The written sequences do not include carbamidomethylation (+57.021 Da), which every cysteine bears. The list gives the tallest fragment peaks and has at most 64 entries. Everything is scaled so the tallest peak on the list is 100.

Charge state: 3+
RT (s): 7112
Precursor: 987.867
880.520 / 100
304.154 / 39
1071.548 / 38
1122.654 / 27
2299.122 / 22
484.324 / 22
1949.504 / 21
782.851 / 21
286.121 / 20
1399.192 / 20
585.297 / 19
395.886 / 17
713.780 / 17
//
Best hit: APALGGSFAGLEPMGLLWALEPEK[Acetyl]PLVR (low)
Precursor neutral mass: 2960.579 Da
What each peak is:
484.324 → y(4)
880.520 → y(7)
1122.654 → y(9)
1071.548 → b(12)
286.121 → internal PMG

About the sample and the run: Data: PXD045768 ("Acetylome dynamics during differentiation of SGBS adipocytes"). Species: Homo sapiens. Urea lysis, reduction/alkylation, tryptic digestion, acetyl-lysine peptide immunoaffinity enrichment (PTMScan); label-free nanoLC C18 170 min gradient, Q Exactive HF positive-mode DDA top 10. Experimental condition: strain: SGBS; material: differentiating adipocytes (cells); treatment: adipogenic differentiation; extract: acetyl-lysine immunoaffinity enriched peptides. enzyme=trypsin. Tandem mass spectra were obtained on Q Exactive HF.